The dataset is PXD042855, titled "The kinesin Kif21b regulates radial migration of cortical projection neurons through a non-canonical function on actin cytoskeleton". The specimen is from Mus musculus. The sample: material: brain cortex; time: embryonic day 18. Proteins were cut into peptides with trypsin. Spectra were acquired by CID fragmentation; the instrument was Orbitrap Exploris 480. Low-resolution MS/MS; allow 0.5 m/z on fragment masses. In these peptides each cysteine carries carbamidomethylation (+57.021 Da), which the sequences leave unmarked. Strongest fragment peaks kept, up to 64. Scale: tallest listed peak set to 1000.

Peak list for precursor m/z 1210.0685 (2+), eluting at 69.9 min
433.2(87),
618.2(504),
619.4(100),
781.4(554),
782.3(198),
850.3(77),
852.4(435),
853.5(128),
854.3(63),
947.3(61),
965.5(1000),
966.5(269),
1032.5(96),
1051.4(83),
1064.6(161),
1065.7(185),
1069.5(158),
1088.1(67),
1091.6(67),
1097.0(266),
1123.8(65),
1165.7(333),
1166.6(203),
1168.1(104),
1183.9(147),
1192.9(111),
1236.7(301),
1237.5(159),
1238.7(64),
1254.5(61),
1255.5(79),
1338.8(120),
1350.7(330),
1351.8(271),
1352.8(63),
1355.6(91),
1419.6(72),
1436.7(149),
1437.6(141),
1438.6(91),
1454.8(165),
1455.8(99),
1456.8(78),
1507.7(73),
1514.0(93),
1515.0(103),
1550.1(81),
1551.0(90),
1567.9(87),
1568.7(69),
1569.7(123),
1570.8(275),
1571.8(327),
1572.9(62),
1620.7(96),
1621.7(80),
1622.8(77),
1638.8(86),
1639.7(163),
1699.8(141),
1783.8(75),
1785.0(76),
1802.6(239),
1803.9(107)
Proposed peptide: LIEGCFEGYNATVLAYGQTGAGK (99%)
PTMs: only the fixed ones; Elemental formula: C107H163N27O35S; Theoretical neutral mass: 2418.1526 Da; Mass error: -12.4 ppm; Matched intensity: 71%; Bonds covered: 13 of 22; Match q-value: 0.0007; Protein: Kinesin-like protein KIF21B (Kif21b, Q9QXL1); Position in protein: 71-93; Taxon: Mus musculus
Labelled peaks: 433.2 y5; 618.2 y7; 619.4 y7 iso1; 781.4 y8; 782.3 y8 iso1; 850.3 y17^2+; 852.4 y9; 853.5 y9 iso1; 965.5 y10; 966.5 y10 iso1; 1032.5 y20^2+; 1051.4 b9-H2O; 1064.6 y11; 1069.5 b9; 1088.1 y21-H2O^2+; 1097.0 y21^2+; 1165.7 y12; 1166.6 y12 iso1; 1236.7 y13; 1254.5 b11; 1350.7 y14; 1351.8 y14 iso1; 1355.6 b12; 1436.7 b13-H2O; 1454.8 b13; 1455.8 b13 iso1; 1567.9 b14; 1568.7 b14 iso1; 1570.8 y16; 1571.8 y16 iso1; 1620.7 b15-H2O; 1638.8 b15; 1699.8 y17; 1783.8 b16-H2O